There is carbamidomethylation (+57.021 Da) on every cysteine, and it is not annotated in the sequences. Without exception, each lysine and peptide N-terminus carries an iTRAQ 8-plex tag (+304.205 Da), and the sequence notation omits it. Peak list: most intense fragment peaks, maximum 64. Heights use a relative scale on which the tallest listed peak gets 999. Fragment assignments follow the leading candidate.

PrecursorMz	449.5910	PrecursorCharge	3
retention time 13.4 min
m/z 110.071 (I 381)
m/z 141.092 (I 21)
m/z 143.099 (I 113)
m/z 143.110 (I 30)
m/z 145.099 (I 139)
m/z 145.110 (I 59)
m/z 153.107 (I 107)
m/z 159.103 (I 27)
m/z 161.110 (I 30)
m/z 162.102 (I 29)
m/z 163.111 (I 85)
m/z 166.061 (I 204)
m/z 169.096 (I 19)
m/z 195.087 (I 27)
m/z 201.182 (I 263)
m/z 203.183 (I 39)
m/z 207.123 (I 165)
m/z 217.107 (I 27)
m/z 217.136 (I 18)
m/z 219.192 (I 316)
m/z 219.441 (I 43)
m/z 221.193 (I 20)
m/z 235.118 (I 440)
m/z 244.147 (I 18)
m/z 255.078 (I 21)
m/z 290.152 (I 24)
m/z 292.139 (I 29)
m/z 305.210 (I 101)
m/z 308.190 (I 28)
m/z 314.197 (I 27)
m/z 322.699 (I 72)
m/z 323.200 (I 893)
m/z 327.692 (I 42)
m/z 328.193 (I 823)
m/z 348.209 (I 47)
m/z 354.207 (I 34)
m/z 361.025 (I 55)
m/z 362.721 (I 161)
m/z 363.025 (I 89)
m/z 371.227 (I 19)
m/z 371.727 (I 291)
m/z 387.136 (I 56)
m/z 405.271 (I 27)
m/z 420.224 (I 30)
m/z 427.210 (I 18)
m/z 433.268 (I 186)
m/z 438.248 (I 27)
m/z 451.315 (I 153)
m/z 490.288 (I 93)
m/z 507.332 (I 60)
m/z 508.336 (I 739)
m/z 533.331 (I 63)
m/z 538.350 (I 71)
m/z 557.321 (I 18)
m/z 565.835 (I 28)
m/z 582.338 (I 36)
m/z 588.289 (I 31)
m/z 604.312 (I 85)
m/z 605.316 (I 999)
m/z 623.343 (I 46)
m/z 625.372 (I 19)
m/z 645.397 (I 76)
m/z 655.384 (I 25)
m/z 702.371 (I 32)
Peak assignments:
* 451.315 = y1 +K
* 508.336 = y2 +G
* 645.397 = y3 +H
* 323.200 = y3 2+
* 371.727 = y4 2+ +P
* 433.268 = b1 +Q
* 490.288 = b2 +G
* 605.316 = b3 +D
* 702.371 = b4 +P
* 420.224 = b5 2+ +H
* 588.289 = b3-NH3
* 405.271 = a1
* 195.087 = internal HG
* 207.123 = internal PH-CO
* 235.118 = internal PH
* 292.139 = internal PHG
* 110.071 = Imm-H
* 305.210 = tag ion
Proposed sequence: QGDPHGK (confidence 99%)
Mods: only the fixed ones | Calculated monoisotopic mass: 1345.7564 Da

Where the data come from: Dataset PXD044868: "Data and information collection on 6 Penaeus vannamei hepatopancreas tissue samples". This one is from Penaeus vannamei. Sample details: material: hepatopancreas; treatment: white spot syndrome virus infection; time: 12 h post infection. The proteins underwent trypsin digestion. The mass spectrometer used for acquisition was Q Exactive HF.